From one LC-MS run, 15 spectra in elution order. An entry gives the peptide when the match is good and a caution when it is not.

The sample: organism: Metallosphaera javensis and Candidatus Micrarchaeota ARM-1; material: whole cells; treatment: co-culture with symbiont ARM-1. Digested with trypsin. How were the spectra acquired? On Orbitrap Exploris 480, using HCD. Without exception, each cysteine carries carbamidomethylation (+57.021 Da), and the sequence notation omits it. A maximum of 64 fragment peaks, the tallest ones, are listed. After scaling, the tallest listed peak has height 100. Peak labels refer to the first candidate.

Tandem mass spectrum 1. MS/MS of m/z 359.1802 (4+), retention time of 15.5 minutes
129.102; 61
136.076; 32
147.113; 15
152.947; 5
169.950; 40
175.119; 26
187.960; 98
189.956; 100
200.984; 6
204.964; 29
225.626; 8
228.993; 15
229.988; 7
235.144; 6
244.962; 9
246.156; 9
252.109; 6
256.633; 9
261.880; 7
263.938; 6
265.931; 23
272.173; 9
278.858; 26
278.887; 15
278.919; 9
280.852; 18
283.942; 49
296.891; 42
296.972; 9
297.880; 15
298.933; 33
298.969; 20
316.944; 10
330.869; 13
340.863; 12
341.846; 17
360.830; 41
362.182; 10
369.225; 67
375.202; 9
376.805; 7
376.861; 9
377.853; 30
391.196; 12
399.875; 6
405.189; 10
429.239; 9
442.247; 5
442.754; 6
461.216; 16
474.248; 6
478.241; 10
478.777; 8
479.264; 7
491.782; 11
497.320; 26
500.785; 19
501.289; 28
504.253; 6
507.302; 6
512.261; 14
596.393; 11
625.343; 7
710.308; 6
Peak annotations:
175.119	y1 +R
246.156	y2 +A
375.202	y3 +E
512.261	y4 +H
256.633	y4²⁺
625.343	y5 +I
474.248	y8²⁺ +NHA
362.182	y9³⁺ +H
391.196	y10³⁺ +S
405.189	b7²⁺
235.144	a2
136.076	imm. Y
Candidate: VYSHNHAIHEAR
ID confidence: 90%
Alternatives: none found
Elemental formula: C62H92N22O18; Bonds covered: 8 of 11; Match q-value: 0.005

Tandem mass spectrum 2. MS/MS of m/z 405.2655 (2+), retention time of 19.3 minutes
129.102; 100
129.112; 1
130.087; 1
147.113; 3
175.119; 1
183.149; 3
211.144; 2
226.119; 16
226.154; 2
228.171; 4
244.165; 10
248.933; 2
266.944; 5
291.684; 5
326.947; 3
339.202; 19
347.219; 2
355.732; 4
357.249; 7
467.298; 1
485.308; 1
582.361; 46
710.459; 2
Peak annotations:
147.113	y1 +K
244.165	y2 +P
357.249	y3 +I
485.308	y4 +Q
582.361	y5 +P
291.684	y5²⁺
710.459	y6 +K
355.732	y6²⁺
228.171	b2 +VK
129.102	y1-H2O
130.087	y1-NH3
226.154	y2-H2O
467.298	y4-H2O
347.219	y6-NH3²⁺
211.144	b2-NH3
339.202	internal PQI
Candidate: VKPQIPK
ID confidence: 98%
Alternatives: none found
Elemental formula: C38H68N10O9; Bonds covered: 6 of 6; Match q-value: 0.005

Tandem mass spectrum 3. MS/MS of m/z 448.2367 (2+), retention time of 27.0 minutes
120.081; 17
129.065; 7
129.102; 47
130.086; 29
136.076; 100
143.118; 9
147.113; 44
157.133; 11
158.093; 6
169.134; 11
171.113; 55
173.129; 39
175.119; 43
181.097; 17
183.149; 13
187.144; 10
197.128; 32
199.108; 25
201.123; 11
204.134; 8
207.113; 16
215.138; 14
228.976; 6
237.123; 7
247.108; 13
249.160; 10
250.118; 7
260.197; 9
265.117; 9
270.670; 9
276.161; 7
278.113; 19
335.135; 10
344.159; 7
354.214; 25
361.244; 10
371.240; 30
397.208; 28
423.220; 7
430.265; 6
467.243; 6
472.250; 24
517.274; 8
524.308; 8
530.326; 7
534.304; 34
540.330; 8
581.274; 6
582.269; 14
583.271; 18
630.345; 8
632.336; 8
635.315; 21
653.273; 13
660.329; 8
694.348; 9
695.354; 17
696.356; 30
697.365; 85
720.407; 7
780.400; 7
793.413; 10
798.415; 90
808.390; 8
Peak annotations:
175.119	y1 +R
371.240	y3 +PV
534.304	y4 +Y
697.365	y5 +Y
798.415	y6 +T
199.108	b2 +PT
158.093	y1-NH3
354.214	y3-NH3
517.274	y4-NH3
780.400	y6-H2O
181.097	b2-H2O
344.159	b3-H2O
171.113	a2
169.134	internal PV-CO
197.128	internal PV
237.123	internal TY-CO
247.108	internal TY-H2O
265.117	internal TY
136.076	imm. Y
Candidate: PTYYPVR
ID confidence: 90%
Alternatives: none found
Elemental formula: C43H62N10O11; Bonds covered: 5 of 6; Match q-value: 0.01

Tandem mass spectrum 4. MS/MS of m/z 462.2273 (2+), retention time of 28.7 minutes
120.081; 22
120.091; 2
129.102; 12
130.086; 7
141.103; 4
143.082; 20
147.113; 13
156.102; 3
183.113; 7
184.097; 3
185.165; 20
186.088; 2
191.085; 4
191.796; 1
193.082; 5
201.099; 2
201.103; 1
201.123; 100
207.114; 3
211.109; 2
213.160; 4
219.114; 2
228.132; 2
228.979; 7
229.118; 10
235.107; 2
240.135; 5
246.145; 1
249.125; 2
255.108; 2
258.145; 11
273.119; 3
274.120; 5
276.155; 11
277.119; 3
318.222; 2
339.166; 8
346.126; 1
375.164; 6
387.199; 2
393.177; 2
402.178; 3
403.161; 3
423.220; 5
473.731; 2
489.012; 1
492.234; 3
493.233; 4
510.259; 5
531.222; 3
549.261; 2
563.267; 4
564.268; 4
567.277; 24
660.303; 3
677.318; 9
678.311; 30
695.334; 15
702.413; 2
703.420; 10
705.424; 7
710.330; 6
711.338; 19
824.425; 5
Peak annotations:
147.113	y1 +K
276.155	y2 +E
423.220	y3 +F
510.259	y4 +S
567.277	y5 +G
695.334	y6 +Q
229.118	b2 +DL
129.102	y1-H2O
130.086	y1-NH3
258.145	y2-H2O
493.233	y4-NH3
549.261	y5-H2O
677.318	y6-H2O
678.311	y6-NH3
211.109	b2-H2O
339.166	b3-H2O
201.123	a2
186.088	internal QG
207.114	internal SF-CO
235.107	internal SF
249.125	internal FE-CO
255.108	internal QGS-H2O
273.119	internal QGS
277.119	internal FE
120.081	imm. F
Candidate: DLQGSFEK
ID confidence: 95%
Alternatives: none found
Elemental formula: C40H62N10O15; Bonds covered: 6 of 7; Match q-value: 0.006

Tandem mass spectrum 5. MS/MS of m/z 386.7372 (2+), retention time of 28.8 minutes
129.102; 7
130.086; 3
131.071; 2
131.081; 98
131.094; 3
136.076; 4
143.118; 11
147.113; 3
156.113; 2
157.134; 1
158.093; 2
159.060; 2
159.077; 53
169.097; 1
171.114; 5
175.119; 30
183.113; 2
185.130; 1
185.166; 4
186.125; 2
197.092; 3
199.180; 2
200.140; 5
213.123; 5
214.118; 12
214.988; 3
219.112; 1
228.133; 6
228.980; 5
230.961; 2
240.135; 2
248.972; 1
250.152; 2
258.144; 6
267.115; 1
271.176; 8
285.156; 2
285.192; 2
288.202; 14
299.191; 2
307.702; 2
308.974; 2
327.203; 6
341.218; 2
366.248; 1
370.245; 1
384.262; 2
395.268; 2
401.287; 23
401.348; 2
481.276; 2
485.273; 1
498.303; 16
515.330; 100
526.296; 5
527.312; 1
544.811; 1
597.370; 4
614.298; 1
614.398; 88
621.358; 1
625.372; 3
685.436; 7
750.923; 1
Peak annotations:
175.119	y1 +R
288.202	y2 +I
401.287	y3 +L
515.330	y4 +N
614.398	y5 +V
307.702	y5²⁺
685.436	y6 +A
159.077	b2 +SA
258.144	b3 +V
485.273	b5 +NL
158.093	y1-NH3
271.176	y2-NH3
384.262	y3-NH3
498.303	y4-NH3
597.370	y5-NH3
299.191	y5-NH3²⁺
240.135	b3-H2O
131.081	a2
143.118	internal AV-CO
171.114	internal AV
186.125	internal VN-CO
200.140	internal NL-CO
214.118	internal VN
228.133	internal NL
285.156	internal AVN
327.203	internal VNL
341.218	internal NLI
Candidate: SAVNLIR
ID confidence: 95%
Alternatives: none found
Elemental formula: C33H61N11O10; Bonds covered: 6 of 6; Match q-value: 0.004

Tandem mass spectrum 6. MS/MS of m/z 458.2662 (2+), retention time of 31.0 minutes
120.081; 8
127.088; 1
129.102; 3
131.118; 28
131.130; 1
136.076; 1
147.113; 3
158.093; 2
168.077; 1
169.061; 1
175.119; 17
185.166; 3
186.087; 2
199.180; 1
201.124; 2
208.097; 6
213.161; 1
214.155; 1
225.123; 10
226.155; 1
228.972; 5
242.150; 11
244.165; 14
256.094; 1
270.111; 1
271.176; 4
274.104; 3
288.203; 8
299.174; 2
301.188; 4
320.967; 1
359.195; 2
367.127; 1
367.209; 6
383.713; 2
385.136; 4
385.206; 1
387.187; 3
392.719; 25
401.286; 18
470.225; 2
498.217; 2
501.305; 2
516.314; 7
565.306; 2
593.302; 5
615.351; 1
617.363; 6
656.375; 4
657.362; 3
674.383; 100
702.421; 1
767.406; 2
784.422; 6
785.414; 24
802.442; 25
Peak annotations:
175.119	y1 +R
288.203	y2 +I
401.286	y3 +I
516.314	y4 +D
617.363	y5 +T
674.383	y6 +G
802.442	y7 +Q
242.150	b2 +LQ
299.174	b3 +G
158.093	y1-NH3
656.375	y6-H2O
657.362	y6-NH3
785.414	y7-NH3
392.719	y7-H2O²⁺
225.123	b2-NH3
498.217	b5-NH3
214.155	a2
271.176	a3
186.087	internal QG
256.094	internal GTD-H2O
274.104	internal GTD
387.187	internal GTDI
Candidate: LQGTDIIR
ID confidence: 99%
Alternatives: none found
Elemental formula: C39H70N12O13; Bonds covered: 7 of 7; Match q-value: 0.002

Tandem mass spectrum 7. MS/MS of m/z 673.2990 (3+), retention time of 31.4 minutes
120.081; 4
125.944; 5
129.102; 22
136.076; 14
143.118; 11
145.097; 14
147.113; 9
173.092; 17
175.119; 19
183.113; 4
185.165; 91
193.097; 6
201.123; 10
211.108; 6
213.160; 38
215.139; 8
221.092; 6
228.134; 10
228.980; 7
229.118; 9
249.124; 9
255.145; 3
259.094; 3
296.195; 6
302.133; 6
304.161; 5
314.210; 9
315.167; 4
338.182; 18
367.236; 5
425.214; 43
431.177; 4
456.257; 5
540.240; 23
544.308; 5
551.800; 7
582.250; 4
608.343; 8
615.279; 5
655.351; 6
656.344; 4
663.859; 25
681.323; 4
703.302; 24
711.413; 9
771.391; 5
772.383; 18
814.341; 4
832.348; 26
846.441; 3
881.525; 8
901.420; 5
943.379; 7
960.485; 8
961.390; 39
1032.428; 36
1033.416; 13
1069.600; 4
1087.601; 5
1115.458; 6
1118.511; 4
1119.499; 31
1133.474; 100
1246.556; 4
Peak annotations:
175.119	y1 +R
338.182	y2 +Y
582.250	y4 +ED
681.323	y5 +V
943.379	y7 +DM[Oxidation]
229.118	b2 +LD
211.108	b2-H2O
832.348	b14-NH3²⁺
201.123	a2
136.076	imm. Y
Candidate: LDSELKNM[Oxidation]QDM[Oxidation]VEDYR
ID confidence: 60%
Alternatives: something else 40%

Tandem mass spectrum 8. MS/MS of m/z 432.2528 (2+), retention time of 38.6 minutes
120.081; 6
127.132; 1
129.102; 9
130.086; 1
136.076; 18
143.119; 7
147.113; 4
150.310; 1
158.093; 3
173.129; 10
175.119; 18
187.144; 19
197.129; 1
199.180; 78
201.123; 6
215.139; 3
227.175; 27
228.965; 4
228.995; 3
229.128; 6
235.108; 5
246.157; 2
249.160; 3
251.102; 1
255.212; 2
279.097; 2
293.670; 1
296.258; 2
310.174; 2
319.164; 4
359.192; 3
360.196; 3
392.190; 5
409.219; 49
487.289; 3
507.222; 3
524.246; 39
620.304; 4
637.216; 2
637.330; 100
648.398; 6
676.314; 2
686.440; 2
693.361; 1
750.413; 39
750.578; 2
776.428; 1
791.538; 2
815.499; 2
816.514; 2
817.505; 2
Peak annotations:
175.119	y1 +R
246.157	y2 +A
409.219	y3 +Y
524.246	y4 +D
637.330	y5 +I
750.413	y6 +L
227.175	b2 +IL
158.093	y1-NH3
229.128	y2-NH3
392.190	y3-NH3
507.222	y4-NH3
620.304	y5-NH3
199.180	a2
235.108	internal YA
251.102	internal DY-CO
279.097	internal DY
136.076	imm. Y
Candidate: ILIDYAR
ID confidence: 95%
Alternatives: none found
Elemental formula: C40H66N10O11; Bonds covered: 6 of 6; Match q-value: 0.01

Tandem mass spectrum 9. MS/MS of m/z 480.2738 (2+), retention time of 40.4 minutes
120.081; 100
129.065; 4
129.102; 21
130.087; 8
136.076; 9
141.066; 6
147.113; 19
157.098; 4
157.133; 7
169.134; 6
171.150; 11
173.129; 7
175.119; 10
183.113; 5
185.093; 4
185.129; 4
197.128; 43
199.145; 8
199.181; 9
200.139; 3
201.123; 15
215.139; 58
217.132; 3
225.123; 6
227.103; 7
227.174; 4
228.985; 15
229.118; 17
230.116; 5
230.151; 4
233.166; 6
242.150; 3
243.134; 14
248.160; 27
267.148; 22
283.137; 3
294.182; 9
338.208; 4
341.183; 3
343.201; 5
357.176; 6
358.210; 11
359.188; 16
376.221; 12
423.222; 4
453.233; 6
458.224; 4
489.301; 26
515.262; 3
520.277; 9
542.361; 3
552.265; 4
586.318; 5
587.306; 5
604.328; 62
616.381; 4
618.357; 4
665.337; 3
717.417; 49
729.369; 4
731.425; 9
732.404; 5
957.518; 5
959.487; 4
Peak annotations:
147.113	y1 +K
248.160	y2 +T
376.221	y3 +Q
489.301	y4 +L
604.328	y5 +D
717.417	y6 +L
243.134	b2 +EL
129.102	y1-H2O
130.087	y1-NH3
230.151	y2-H2O
358.210	y3-H2O
359.188	y3-NH3
586.318	y5-H2O
587.306	y5-NH3
225.123	b2-H2O
338.208	b3-H2O
453.233	b4-H2O
215.139	a2
199.181	internal LL-CO
201.123	internal LD-CO
227.174	internal LL
229.118	internal LD
242.150	internal LQ
357.176	internal DLQ
458.224	internal DLQT
Candidate: ELLDLQTK
ID confidence: 98%
Alternatives: none found
Elemental formula: C42H74N10O15; Bonds covered: 6 of 7; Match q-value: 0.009

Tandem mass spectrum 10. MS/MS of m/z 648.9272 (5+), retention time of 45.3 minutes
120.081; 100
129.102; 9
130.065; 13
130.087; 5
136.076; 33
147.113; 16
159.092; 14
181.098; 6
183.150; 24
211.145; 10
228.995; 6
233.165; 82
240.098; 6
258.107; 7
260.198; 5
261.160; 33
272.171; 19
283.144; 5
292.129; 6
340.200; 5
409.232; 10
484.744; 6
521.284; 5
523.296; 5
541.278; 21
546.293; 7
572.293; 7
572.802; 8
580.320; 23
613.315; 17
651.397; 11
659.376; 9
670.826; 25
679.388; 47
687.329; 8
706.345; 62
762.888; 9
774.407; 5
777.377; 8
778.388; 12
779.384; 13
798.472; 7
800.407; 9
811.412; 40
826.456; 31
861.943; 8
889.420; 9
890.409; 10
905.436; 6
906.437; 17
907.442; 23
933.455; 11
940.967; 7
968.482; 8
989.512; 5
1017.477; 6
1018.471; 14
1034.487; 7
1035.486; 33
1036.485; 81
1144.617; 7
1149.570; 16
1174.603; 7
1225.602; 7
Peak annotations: no assignments
Candidate: not identified

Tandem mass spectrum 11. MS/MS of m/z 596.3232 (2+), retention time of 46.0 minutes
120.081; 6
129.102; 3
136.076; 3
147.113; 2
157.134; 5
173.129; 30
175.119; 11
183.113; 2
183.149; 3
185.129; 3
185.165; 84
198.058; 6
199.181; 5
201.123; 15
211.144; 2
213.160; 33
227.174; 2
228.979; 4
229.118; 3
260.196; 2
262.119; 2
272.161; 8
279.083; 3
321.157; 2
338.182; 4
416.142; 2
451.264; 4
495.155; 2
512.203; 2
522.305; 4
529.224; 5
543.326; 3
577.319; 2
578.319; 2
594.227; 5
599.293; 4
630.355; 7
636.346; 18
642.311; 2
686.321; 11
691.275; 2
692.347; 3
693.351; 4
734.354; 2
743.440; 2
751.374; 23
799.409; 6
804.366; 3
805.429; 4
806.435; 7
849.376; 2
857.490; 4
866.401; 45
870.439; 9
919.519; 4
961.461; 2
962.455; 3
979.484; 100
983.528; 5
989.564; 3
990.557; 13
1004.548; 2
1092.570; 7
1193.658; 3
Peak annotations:
175.119	y1 +R
338.182	y2 +Y
451.264	y3 +L
522.305	y4 +A
636.346	y5 +N
751.374	y6 +D
866.401	y7 +D
979.484	y8 +L
1092.570	y9 +I
213.160	b2 +VI
321.157	y2-NH3
849.376	y7-NH3
962.455	y8-NH3
185.165	a2
157.134	internal AL-CO
185.129	internal AL
199.181	internal IL-CO
201.123	internal LD-CO
227.174	internal IL
229.118	internal LD
416.142	internal DDNA
136.076	imm. Y
Candidate: VILDDNALYR
ID confidence: 99%
Alternatives: none found
Elemental formula: C53H86N14O17; Bonds covered: 9 of 9; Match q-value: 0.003

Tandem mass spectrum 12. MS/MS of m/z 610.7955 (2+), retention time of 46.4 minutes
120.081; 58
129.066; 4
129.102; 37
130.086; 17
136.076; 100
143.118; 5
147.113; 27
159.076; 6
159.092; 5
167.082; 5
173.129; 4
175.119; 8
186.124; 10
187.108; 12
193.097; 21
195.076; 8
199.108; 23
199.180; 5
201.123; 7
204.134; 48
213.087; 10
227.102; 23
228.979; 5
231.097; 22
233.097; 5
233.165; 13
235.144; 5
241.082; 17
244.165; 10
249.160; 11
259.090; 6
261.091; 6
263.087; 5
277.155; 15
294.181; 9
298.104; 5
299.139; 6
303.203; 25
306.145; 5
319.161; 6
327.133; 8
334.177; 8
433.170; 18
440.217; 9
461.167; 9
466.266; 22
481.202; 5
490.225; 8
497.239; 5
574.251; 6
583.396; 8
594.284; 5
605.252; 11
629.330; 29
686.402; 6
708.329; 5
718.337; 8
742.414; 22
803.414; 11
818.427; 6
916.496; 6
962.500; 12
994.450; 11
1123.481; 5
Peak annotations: no assignments
Candidate: unassigned

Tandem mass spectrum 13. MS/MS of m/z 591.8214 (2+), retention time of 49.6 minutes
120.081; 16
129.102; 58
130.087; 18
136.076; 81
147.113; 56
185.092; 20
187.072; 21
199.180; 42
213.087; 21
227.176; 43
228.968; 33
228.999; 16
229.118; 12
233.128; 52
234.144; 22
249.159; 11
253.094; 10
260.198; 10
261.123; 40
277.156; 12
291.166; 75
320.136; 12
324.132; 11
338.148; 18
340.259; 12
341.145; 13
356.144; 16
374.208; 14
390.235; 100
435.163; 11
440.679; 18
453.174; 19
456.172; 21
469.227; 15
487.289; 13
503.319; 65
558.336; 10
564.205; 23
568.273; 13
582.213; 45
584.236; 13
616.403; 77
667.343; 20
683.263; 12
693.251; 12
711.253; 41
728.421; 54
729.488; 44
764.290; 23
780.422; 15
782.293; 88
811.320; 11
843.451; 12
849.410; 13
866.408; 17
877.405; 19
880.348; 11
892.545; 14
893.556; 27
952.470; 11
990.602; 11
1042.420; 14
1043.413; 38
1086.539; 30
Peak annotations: no assignments
Candidate: unassigned

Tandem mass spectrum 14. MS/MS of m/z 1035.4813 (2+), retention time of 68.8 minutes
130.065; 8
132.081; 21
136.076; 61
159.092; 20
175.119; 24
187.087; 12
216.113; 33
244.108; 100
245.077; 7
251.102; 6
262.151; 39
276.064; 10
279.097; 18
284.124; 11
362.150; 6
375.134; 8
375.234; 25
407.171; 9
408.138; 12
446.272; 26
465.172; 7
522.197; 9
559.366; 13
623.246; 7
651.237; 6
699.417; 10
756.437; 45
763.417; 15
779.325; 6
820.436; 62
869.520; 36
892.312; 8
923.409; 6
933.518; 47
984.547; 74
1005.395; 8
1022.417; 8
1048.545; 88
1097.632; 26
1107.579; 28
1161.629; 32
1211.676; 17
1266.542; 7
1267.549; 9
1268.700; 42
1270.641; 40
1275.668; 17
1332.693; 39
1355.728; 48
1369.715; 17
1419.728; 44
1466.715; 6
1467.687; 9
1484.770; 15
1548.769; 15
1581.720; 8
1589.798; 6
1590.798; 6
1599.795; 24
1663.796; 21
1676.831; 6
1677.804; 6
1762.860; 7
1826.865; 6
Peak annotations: no assignments
Candidate: unknown

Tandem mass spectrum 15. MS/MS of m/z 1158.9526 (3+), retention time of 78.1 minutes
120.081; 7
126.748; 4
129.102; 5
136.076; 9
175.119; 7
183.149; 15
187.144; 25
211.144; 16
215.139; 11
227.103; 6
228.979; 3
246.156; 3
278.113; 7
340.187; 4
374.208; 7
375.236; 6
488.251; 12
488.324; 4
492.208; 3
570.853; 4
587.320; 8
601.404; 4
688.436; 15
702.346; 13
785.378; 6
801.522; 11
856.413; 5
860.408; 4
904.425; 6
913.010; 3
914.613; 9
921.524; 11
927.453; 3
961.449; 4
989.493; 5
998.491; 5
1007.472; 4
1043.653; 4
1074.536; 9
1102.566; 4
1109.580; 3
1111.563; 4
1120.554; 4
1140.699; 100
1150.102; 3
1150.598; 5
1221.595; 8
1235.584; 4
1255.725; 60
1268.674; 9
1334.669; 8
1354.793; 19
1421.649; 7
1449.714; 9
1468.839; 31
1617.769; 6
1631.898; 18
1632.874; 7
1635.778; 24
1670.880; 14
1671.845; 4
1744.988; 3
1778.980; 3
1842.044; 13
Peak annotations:
175.119	y1 +R
375.236	y3 +SL
488.324	y4 +L
601.404	y5 +L
688.436	y6 +S
801.522	y7 +L
914.613	y8 +L
1043.653	y9 +E
1140.699	y10 +P
570.853	y10²⁺
1255.725	y11 +D
1354.793	y12 +V
1468.839	y13 +N
1631.898	y14 +Y
1744.988	y15 +L
1842.044	y16 +P
921.524	y16²⁺
913.010	y16-NH3²⁺
183.149	internal PL-CO
211.144	internal PL
227.103	internal EP
278.113	internal YN
340.187	internal EPL
374.208	internal PLY
488.251	internal PLYN
492.208	internal YNVD
587.320	internal PLYNV
702.346	internal PLYNVD
120.081	imm. F
136.076	imm. Y
Candidate: VLSTDEKEGLFLDGEPLYNVDPELLSLLSLR
ID confidence: 90%
Alternatives: none found
Elemental formula: C157H252N36O52; Bonds covered: 15 of 30; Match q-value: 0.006
Apparently also in the isolation window: AFMIISSLDDLLAAAPTPEDAR (2+), giving y2 246.156, y7 785.378, y8 856.413, y9 927.453, y10 998.491